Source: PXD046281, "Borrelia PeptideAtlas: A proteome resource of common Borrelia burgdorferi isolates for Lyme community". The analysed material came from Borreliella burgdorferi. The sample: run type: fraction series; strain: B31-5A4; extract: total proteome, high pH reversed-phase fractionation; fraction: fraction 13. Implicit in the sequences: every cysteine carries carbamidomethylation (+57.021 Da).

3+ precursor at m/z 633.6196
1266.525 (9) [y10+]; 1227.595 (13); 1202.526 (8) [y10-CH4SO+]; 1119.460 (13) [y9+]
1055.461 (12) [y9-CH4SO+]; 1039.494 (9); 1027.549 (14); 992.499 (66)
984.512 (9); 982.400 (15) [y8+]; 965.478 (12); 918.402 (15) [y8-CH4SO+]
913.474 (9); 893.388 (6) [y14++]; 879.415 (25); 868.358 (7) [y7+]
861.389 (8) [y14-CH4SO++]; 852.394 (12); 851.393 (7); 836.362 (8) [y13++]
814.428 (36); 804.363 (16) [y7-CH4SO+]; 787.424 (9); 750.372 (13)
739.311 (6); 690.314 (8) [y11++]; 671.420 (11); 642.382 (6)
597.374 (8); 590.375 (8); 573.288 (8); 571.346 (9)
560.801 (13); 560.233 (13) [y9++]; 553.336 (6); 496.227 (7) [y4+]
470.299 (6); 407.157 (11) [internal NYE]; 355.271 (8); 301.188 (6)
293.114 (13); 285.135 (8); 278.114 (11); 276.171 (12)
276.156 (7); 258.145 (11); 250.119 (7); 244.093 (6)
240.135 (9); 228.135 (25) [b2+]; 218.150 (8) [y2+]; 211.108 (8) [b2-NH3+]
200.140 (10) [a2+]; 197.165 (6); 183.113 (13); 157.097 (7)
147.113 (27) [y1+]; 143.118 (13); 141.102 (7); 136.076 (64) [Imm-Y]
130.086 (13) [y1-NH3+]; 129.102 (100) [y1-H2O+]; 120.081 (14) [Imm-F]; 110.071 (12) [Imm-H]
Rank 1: INYEIFHNNEEM[Oxidation]MAK
Match confidence: 50%
Competing matches: INYEIFHNNEEMM[Oxidation]AK - 45%
Measured neutral mass: 1897.837 Da